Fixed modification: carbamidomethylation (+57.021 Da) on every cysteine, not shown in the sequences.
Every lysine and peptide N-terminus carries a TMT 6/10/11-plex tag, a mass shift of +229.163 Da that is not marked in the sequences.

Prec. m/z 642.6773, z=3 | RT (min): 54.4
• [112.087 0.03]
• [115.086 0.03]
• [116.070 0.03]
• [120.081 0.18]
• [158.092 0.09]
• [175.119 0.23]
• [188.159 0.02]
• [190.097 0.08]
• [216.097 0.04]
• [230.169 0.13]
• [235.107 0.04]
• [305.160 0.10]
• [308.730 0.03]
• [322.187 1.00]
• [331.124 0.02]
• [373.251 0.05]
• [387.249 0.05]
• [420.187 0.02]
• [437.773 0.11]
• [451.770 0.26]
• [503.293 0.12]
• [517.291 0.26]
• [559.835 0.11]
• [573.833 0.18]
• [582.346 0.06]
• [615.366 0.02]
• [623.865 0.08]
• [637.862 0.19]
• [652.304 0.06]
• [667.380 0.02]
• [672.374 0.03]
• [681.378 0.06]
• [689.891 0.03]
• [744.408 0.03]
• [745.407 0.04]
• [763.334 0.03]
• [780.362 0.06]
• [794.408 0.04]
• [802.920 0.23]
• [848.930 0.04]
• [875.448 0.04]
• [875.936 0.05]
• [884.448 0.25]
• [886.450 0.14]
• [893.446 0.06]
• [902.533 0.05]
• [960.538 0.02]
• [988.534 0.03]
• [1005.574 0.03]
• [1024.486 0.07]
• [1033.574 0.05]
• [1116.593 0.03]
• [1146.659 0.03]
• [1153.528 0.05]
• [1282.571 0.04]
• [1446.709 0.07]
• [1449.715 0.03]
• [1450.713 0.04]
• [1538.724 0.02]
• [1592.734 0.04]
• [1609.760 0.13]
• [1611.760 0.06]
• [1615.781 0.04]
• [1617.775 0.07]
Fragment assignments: 322.187 y2, 517.291 b5 2+, 451.770 b4 2+, 802.920 b10 2+, 175.119 y1, 637.862 b7 2+, 573.833 b6 2+, 120.081 Imm-F, 230.169 intact tag, 305.160 y2-NH3, 158.092 y1-NH3, 1024.486 y8, 652.304 y5, 681.378 b8 2+, 780.362 y6, 893.446 y7, 387.249 b3 2+, 1033.574 b5, 1153.528 y9, 902.533 b4, 794.408 b10-NH3 2+, 216.097 internal QS, 745.407 b9 2+, 1282.571 y10, 1146.659 b6, 112.087 Imm-R-NH3, 1005.574 a5, 763.334 y6-NH3, 672.374 b8-H2O 2+, 331.124 internal SQD, 420.187 y3-NH3
Possible sequences:
1. GKEEMLQSQDFR | 0.99
Elemental formula: C77[13C]8H138N20[15N]2O26S
Calculated monoisotopic mass: 1925.0082 Da
Intensity explained: 66%
Bond coverage: 10 of 11
Source protein: Alpha-actinin, sarcomeric (Actn, P18091)
Location: 444-455
Organism: Drosophila melanogaster
Stretches of unproven order: G1-K2

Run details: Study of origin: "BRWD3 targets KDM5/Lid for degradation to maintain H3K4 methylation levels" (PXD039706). The sample was obtained from Drosophila melanogaster. Experimental condition: material: embryos; time: 18-24 h after egg laying; extract: anti-HA immunoprecipitation; mixed conditions: BRWD3-HA IP and Oregon-R control IP, 3 replicates each. Proteins were digested with trypsin. Which instrument and fragmentation? Orbitrap Fusion and HCD.